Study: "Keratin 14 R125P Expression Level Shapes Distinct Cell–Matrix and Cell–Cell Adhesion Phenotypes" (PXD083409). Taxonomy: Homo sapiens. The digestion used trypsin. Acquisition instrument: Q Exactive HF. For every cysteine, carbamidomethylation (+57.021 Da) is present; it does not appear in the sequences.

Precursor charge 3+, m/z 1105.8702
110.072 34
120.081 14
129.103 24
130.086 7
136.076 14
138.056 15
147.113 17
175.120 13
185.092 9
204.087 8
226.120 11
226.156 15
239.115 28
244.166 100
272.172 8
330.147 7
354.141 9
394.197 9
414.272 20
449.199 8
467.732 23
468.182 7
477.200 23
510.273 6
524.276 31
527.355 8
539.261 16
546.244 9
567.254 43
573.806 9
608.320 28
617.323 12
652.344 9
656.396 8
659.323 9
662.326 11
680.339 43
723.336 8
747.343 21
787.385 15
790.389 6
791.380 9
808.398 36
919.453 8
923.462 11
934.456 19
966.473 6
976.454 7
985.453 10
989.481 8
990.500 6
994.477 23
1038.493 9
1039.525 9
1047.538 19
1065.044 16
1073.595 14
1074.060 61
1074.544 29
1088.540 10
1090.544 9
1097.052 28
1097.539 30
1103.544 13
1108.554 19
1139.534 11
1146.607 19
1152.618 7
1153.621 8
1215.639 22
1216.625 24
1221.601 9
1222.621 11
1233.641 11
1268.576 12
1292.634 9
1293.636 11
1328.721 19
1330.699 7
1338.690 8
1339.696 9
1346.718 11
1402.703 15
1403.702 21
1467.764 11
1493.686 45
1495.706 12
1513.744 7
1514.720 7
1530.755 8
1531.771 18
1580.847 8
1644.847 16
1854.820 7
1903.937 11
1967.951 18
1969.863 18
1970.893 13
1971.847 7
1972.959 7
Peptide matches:
1. GHDHVLQFLVSIPSYEPQETDSLSQMETK (confidence 99%)
Calculated monoisotopic mass: 3314.5765 Da; Explained intensity: 36%; Source protein: Periplakin (PPL, O60437); Taxon: Homo sapiens; Neutral mass: 3314.589 Da; Order not fixed by the main ion series: G1-V5, P13-E16, P17-Q18, S22-L23, S24-T28
Peak annotations: {"147.113": "y(1) +K", "723.336": "y(6)", "923.462": "y(8) +SL", "1038.493": "y(9) +D", "1139.534": "y(10) +T", "1268.576": "y(11) +E", "1493.686": "y(13) +PQ", "747.343": "y(13)^2", "1969.863": "y(17)", "985.453": "y(17)^2", "546.244": "b(5)", "659.323": "b(6) +L", "787.385": "b(7) +Q", "394.197": "b(7)^2", "934.456": "b(8) +F", "467.732": "b(8)^2", "1047.538": "b(9) +L", "524.276": "b(9)^2", "1146.607": "b(10) +V", "573.806": "b(10)^2", "1233.641": "b(11) +S", "617.323": "b(11)^2", "1346.718": "b(12) +I", "129.103": "y(1)-18", "130.086": "y(1)-17", "1854.820": "y(16)-18", "1215.639": "b(11)-18", "1216.625": "b(11)-17", "608.320": "b(11)-18^2", "1328.721": "b(12)-18", "477.200": "int. PSYE", "110.072": "immonium H", "120.081": "immonium F", "136.076": "immonium Y"}